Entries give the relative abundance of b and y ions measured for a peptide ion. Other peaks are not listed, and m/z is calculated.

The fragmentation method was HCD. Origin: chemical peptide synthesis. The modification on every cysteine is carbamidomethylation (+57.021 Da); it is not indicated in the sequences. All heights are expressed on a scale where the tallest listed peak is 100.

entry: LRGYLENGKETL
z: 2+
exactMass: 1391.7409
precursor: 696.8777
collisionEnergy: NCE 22
peak_list:
  - {MZ: 132.102, intensity: 2, assignment: "y1"}
  - {MZ: 233.150, intensity: 8, assignment: "y2"}
  - {MZ: 362.192, intensity: 7, assignment: "y3"}
  - {MZ: 490.287, intensity: 6, assignment: "y4"}
  - {MZ: 516.285, intensity: 12, assignment: "b9++"}
  - {MZ: 547.309, intensity: 6, assignment: "y5"}
  - {MZ: 580.807, intensity: 100, assignment: "b10++"}
  - {MZ: 603.361, intensity: 10, assignment: "b5"}
  - {MZ: 631.330, intensity: 86, assignment: "b11++"}
  - {MZ: 640.336, intensity: 19, assignment: "y11++"}
  - {MZ: 661.352, intensity: 5, assignment: "y6"}
  - {MZ: 732.404, intensity: 14, assignment: "b6"}
  - {MZ: 790.394, intensity: 3, assignment: "y7"}
  - {MZ: 846.447, intensity: 9, assignment: "b7"}
  - {MZ: 903.478, intensity: 14, assignment: "y8"}
  - {MZ: 1031.563, intensity: 21, assignment: "b9"}
  - {MZ: 1160.606, intensity: 6, assignment: "b10"}

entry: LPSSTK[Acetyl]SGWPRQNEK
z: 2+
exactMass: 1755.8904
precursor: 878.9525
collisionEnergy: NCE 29
peak_list:
  - {MZ: 211.144, intensity: 13, assignment: "b2"}
  - {MZ: 298.176, intensity: 4, assignment: "b3"}
  - {MZ: 390.198, intensity: 4, assignment: "y3"}
  - {MZ: 656.361, intensity: 4, assignment: "b6"}
  - {MZ: 730.368, intensity: 21, assignment: "y12++"}
  - {MZ: 771.411, intensity: 52, assignment: "y6"}
  - {MZ: 773.884, intensity: 21, assignment: "y13++"}
  - {MZ: 805.900, intensity: 10, assignment: "b14++"}
  - {MZ: 822.410, intensity: 100, assignment: "y14++"}
  - {MZ: 957.490, intensity: 5, assignment: "y7"}
  - {MZ: 986.494, intensity: 4, assignment: "b9"}
  - {MZ: 1014.512, intensity: 24, assignment: "y8"}
  - {MZ: 1101.544, intensity: 41, assignment: "y9"}
  - {MZ: 1271.649, intensity: 22, assignment: "y10"}
  - {MZ: 1372.697, intensity: 6, assignment: "y11"}
  - {MZ: 1459.729, intensity: 4, assignment: "y12"}
  - {MZ: 1546.761, intensity: 19, assignment: "y13"}

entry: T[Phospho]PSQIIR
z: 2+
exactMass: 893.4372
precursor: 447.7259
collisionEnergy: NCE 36
peak_list:
  - {MZ: 175.119, intensity: 99, assignment: "y1"}
  - {MZ: 288.203, intensity: 61, assignment: "y2"}
  - {MZ: 357.219, intensity: 15, assignment: "y6++"}
  - {MZ: 401.287, intensity: 87, assignment: "y3"}
  - {MZ: 529.346, intensity: 91, assignment: "y4"}
  - {MZ: 616.378, intensity: 100, assignment: "y5"}
  - {MZ: 713.430, intensity: 67, assignment: "y6"}

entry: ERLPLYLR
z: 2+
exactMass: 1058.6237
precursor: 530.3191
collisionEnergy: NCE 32
peak_list:
  - {MZ: 175.119, intensity: 76, assignment: "y1"}
  - {MZ: 286.151, intensity: 30, assignment: "b2"}
  - {MZ: 288.203, intensity: 8, assignment: "y2"}
  - {MZ: 331.205, intensity: 22, assignment: "y5++"}
  - {MZ: 386.721, intensity: 2, assignment: "b6++"}
  - {MZ: 399.235, intensity: 12, assignment: "b3"}
  - {MZ: 451.266, intensity: 14, assignment: "y3"}
  - {MZ: 465.798, intensity: 97, assignment: "y7++"}
  - {MZ: 564.350, intensity: 12, assignment: "y4"}
  - {MZ: 609.372, intensity: 33, assignment: "b5"}
  - {MZ: 661.403, intensity: 100, assignment: "y5"}
  - {MZ: 772.435, intensity: 49, assignment: "b6"}
  - {MZ: 774.487, intensity: 63, assignment: "y6"}
  - {MZ: 885.519, intensity: 24, assignment: "b7"}

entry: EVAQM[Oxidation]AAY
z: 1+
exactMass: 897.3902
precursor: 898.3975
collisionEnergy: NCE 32
peak_list:
  - {MZ: 229.118, intensity: 68, assignment: "b2"}
  - {MZ: 300.155, intensity: 51, assignment: "b3"}
  - {MZ: 428.214, intensity: 89, assignment: "b4"}
  - {MZ: 471.191, intensity: 100, assignment: "y4"}
  - {MZ: 575.249, intensity: 73, assignment: "b5"}
  - {MZ: 646.286, intensity: 62, assignment: "b6"}
  - {MZ: 717.324, intensity: 84, assignment: "b7"}

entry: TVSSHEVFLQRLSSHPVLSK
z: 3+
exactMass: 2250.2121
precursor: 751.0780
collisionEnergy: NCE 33
peak_list:
  - {MZ: 147.113, intensity: 43, assignment: "y1"}
  - {MZ: 201.123, intensity: 89, assignment: "b2"}
  - {MZ: 234.145, intensity: 79, assignment: "y2"}
  - {MZ: 288.155, intensity: 8, assignment: "b3"}
  - {MZ: 347.229, intensity: 84, assignment: "y3"}
  - {MZ: 446.297, intensity: 5, assignment: "y4"}
  - {MZ: 512.246, intensity: 17, assignment: "b5"}
  - {MZ: 543.350, intensity: 89, assignment: "y5"}
  - {MZ: 641.289, intensity: 24, assignment: "b6"}
  - {MZ: 642.838, intensity: 5, assignment: "b11++"}
  - {MZ: 682.904, intensity: 7, assignment: "y12++"}
  - {MZ: 740.357, intensity: 8, assignment: "b7"}
  - {MZ: 756.438, intensity: 19, assignment: "y13++"}
  - {MZ: 786.412, intensity: 15, assignment: "b14++"}
  - {MZ: 805.972, intensity: 36, assignment: "y14++"}
  - {MZ: 854.942, intensity: 71, assignment: "b15++"}
  - {MZ: 870.494, intensity: 65, assignment: "y15++"}
  - {MZ: 903.468, intensity: 7, assignment: "b16++"}
  - {MZ: 939.023, intensity: 44, assignment: "y16++"}
  - {MZ: 953.003, intensity: 19, assignment: "b17++"}
  - {MZ: 982.539, intensity: 28, assignment: "y17++"}
  - {MZ: 1009.545, intensity: 8, assignment: "b18++"}
  - {MZ: 1026.055, intensity: 100, assignment: "y18++"}
  - {MZ: 1284.670, intensity: 5, assignment: "b11"}

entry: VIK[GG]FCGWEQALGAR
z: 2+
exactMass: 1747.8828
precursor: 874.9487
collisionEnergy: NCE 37
peak_list:
  - {MZ: 175.119, intensity: 25, assignment: "y1"}
  - {MZ: 213.160, intensity: 10, assignment: "b2"}
  - {MZ: 246.156, intensity: 5, assignment: "y2"}
  - {MZ: 303.178, intensity: 27, assignment: "y3"}
  - {MZ: 416.262, intensity: 16, assignment: "y4"}
  - {MZ: 455.298, intensity: 20, assignment: "b3"}
  - {MZ: 487.299, intensity: 15, assignment: "y5"}
  - {MZ: 602.366, intensity: 2, assignment: "b4"}
  - {MZ: 615.357, intensity: 29, assignment: "y6"}
  - {MZ: 744.400, intensity: 28, assignment: "y7"}
  - {MZ: 930.479, intensity: 16, assignment: "y8"}
  - {MZ: 987.501, intensity: 60, assignment: "y9"}
  - {MZ: 1147.531, intensity: 95, assignment: "y10"}
  - {MZ: 1294.600, intensity: 100, assignment: "y11"}
  - {MZ: 1536.738, intensity: 17, assignment: "y12"}

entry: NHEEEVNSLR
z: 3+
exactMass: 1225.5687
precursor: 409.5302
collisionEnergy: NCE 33
peak_list:
  - {MZ: 175.119, intensity: 32, assignment: "y1"}
  - {MZ: 252.109, intensity: 47, assignment: "b2"}
  - {MZ: 288.203, intensity: 11, assignment: "y2"}
  - {MZ: 375.235, intensity: 41, assignment: "y3"}
  - {MZ: 381.152, intensity: 26, assignment: "b3"}
  - {MZ: 489.278, intensity: 100, assignment: "y4"}
  - {MZ: 510.194, intensity: 37, assignment: "b4"}
  - {MZ: 588.346, intensity: 9, assignment: "y5"}
  - {MZ: 639.237, intensity: 54, assignment: "b5"}
  - {MZ: 738.305, intensity: 4, assignment: "b6"}

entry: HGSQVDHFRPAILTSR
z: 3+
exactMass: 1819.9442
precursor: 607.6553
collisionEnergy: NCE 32
peak_list:
  - {MZ: 175.119, intensity: 9, assignment: "y1"}
  - {MZ: 195.088, intensity: 40, assignment: "b2"}
  - {MZ: 282.120, intensity: 5, assignment: "b3"}
  - {MZ: 381.170, intensity: 2, assignment: "b7++"}
  - {MZ: 410.178, intensity: 3, assignment: "b4"}
  - {MZ: 457.283, intensity: 2, assignment: "y8++"}
  - {MZ: 476.283, intensity: 2, assignment: "y4"}
  - {MZ: 509.247, intensity: 3, assignment: "b5"}
  - {MZ: 530.817, intensity: 4, assignment: "y9++"}
  - {MZ: 532.755, intensity: 5, assignment: "b9++"}
  - {MZ: 599.346, intensity: 100, assignment: "y10++"}
  - {MZ: 616.800, intensity: 2, assignment: "b11++"}
  - {MZ: 624.274, intensity: 22, assignment: "b6"}
  - {MZ: 656.860, intensity: 7, assignment: "y11++"}
  - {MZ: 673.342, intensity: 3, assignment: "b12++"}
  - {MZ: 706.394, intensity: 9, assignment: "y12++"}
  - {MZ: 729.884, intensity: 3, assignment: "b13++"}
  - {MZ: 757.457, intensity: 17, assignment: "y7"}
  - {MZ: 770.423, intensity: 10, assignment: "y13++"}
  - {MZ: 780.408, intensity: 2, assignment: "b14++"}
  - {MZ: 813.939, intensity: 38, assignment: "y14++"}
  - {MZ: 823.924, intensity: 1, assignment: "b15++"}
  - {MZ: 842.450, intensity: 100, assignment: "y15++"}

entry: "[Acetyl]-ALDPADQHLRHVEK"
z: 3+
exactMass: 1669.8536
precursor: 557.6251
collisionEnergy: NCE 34
peak_list:
  - {MZ: 147.113, intensity: 6, assignment: "y1"}
  - {MZ: 227.139, intensity: 17, assignment: "b2"}
  - {MZ: 276.155, intensity: 8, assignment: "y2"}
  - {MZ: 342.166, intensity: 2, assignment: "b3"}
  - {MZ: 375.224, intensity: 5, assignment: "y3"}
  - {MZ: 459.767, intensity: 2, assignment: "y7++"}
  - {MZ: 512.283, intensity: 4, assignment: "y4"}
  - {MZ: 523.796, intensity: 7, assignment: "y8++"}
  - {MZ: 581.310, intensity: 9, assignment: "y9++"}
  - {MZ: 616.828, intensity: 15, assignment: "y10++"}
  - {MZ: 665.355, intensity: 100, assignment: "y11++"}
  - {MZ: 668.384, intensity: 6, assignment: "y5"}
  - {MZ: 722.868, intensity: 16, assignment: "y12++"}
  - {MZ: 779.410, intensity: 3, assignment: "y13++"}
  - {MZ: 781.468, intensity: 6, assignment: "y6"}
  - {MZ: 918.527, intensity: 5, assignment: "y7"}
  - {MZ: 1046.585, intensity: 3, assignment: "y8"}
  - {MZ: 1161.612, intensity: 2, assignment: "y9"}

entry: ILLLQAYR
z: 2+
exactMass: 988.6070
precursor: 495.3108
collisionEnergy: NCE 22
peak_list:
  - {MZ: 175.119, intensity: 3, assignment: "y1"}
  - {MZ: 227.175, intensity: 100, assignment: "b2"}
  - {MZ: 269.143, intensity: 1, assignment: "y4++"}
  - {MZ: 325.685, intensity: 1, assignment: "y5++"}
  - {MZ: 338.182, intensity: 6, assignment: "y2"}
  - {MZ: 340.259, intensity: 32, assignment: "b3"}
  - {MZ: 382.227, intensity: 21, assignment: "y6++"}
  - {MZ: 409.219, intensity: 13, assignment: "y3"}
  - {MZ: 438.769, intensity: 7, assignment: "y7++"}
  - {MZ: 453.344, intensity: 7, assignment: "b4"}
  - {MZ: 537.278, intensity: 39, assignment: "y4"}
  - {MZ: 581.402, intensity: 2, assignment: "b5"}
  - {MZ: 650.362, intensity: 44, assignment: "y5"}
  - {MZ: 652.439, intensity: 2, assignment: "b6"}
  - {MZ: 763.446, intensity: 98, assignment: "y6"}
  - {MZ: 876.530, intensity: 12, assignment: "y7"}

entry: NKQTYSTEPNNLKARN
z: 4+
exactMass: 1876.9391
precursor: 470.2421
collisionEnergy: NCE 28
peak_list:
  - {MZ: 243.145, intensity: 3, assignment: "b2"}
  - {MZ: 289.162, intensity: 1, assignment: "y2"}
  - {MZ: 309.510, intensity: 3, assignment: "y8+++"}
  - {MZ: 318.161, intensity: 1, assignment: "b5++"}
  - {MZ: 358.214, intensity: 1, assignment: "y6++"}
  - {MZ: 360.199, intensity: 6, assignment: "y3"}
  - {MZ: 361.677, intensity: 3, assignment: "b6++"}
  - {MZ: 371.204, intensity: 3, assignment: "b3"}
  - {MZ: 386.207, intensity: 2, assignment: "y10+++"}
  - {MZ: 415.236, intensity: 4, assignment: "y7++"}
  - {MZ: 463.762, intensity: 100, assignment: "y8++"}
  - {MZ: 472.251, intensity: 25, assignment: "b4"}
  - {MZ: 488.294, intensity: 5, assignment: "y4"}
  - {MZ: 528.283, intensity: 12, assignment: "y9++"}
  - {MZ: 578.807, intensity: 21, assignment: "y10++"}
  - {MZ: 588.639, intensity: 1, assignment: "y15+++"}
  - {MZ: 601.378, intensity: 2, assignment: "y5"}
  - {MZ: 622.323, intensity: 37, assignment: "y11++"}
  - {MZ: 635.315, intensity: 5, assignment: "b5"}
  - {MZ: 703.855, intensity: 1, assignment: "y12++"}
  - {MZ: 715.421, intensity: 2, assignment: "y6"}
  - {MZ: 722.347, intensity: 1, assignment: "b6"}
  - {MZ: 823.394, intensity: 2, assignment: "b7"}
  - {MZ: 829.464, intensity: 1, assignment: "y7"}
  - {MZ: 926.517, intensity: 6, assignment: "y8"}

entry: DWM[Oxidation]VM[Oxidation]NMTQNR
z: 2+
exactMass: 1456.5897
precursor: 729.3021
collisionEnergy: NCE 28
peak_list:
  - {MZ: 175.119, intensity: 14, assignment: "y1"}
  - {MZ: 289.162, intensity: 25, assignment: "y2"}
  - {MZ: 302.114, intensity: 26, assignment: "b2"}
  - {MZ: 417.220, intensity: 24, assignment: "y3"}
  - {MZ: 449.149, intensity: 89, assignment: "b3"}
  - {MZ: 518.268, intensity: 47, assignment: "y4"}
  - {MZ: 548.217, intensity: 24, assignment: "b4"}
  - {MZ: 578.749, intensity: 31, assignment: "y9++"}
  - {MZ: 649.309, intensity: 17, assignment: "y5"}
  - {MZ: 671.789, intensity: 10, assignment: "y10++"}
  - {MZ: 695.253, intensity: 3, assignment: "b5"}
  - {MZ: 763.352, intensity: 38, assignment: "y6"}
  - {MZ: 910.387, intensity: 100, assignment: "y7"}
  - {MZ: 940.336, intensity: 8, assignment: "b7"}
  - {MZ: 1009.455, intensity: 85, assignment: "y8"}
  - {MZ: 1156.491, intensity: 23, assignment: "y9"}